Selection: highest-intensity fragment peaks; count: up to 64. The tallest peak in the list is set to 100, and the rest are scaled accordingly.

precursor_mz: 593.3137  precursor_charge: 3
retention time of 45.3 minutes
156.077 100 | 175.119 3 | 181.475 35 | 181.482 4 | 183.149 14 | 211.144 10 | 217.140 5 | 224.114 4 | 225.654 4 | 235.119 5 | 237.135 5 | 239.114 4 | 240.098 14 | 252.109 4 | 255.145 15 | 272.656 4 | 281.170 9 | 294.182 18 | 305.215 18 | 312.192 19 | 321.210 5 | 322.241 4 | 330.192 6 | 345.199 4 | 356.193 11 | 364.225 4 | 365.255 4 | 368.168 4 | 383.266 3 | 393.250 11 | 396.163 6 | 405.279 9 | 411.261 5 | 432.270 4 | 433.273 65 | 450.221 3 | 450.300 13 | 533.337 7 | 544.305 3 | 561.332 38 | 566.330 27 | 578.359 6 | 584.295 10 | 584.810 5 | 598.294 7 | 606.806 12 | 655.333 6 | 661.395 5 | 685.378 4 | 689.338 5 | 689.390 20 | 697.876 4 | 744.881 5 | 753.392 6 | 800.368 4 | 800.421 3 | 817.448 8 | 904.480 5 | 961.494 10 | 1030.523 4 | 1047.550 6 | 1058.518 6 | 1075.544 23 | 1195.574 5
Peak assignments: y(1) +H = 156.08, y(2) +V = 255.15, y(3) +T = 356.19, y(5) +PI = 566.33, b(1) +(tmtpro)-Q = 433.27, b(2) +Q = 561.33, b(3) +Q = 689.39, b(4) +Q = 817.45, b(5) +S = 904.48, b(6) +G = 961.49, b(7) +N = 1075.54, b(8)^2+ +H = 606.81, b(9)^2+ +P = 655.33, y(2)-18 = 237.14, y(6)-18 = 685.38, b(2)-17 = 544.31, b(4)-17 = 800.42, b(7)-17 = 1058.52, b(8)-17 = 1195.57, b(8)-17^2+ = 598.29, b(11)-18^2+ = 753.39, a(1) = 405.28, a(2) = 533.34, a(3) = 661.40, a(7) = 1047.55, int. PI-28 = 183.15, int. PI = 211.14, int. NH-28 = 224.11, int. HP = 235.12, int. NH = 252.11, int. PIT-18 = 294.18, int. PIT = 312.19, int. SGNH = 396.16, int. PITV = 411.26, tag ion = 305.22
Top hit: (tmtpro)-QQQQSGNHPITVH
Assignment confidence: firm, 99%
Theoretical neutral mass: 1776.9192 Da
Mass error: +0.0 ppm
Matched intensity: 73%
Bond coverage: 12 of 12
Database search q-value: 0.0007
Termini: one end was not made by the enzyme

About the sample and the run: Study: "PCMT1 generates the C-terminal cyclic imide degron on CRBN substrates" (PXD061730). The study's record names Homo sapiens and Mus musculus. The sample: run type: fraction series; material: hippocampus; tmt channels: wild type and Crbn knockout mice (4 each); fraction: 14. Digested with trypsin. Peptides were fragmented with HCD and the spectra were recorded on Orbitrap Eclipse.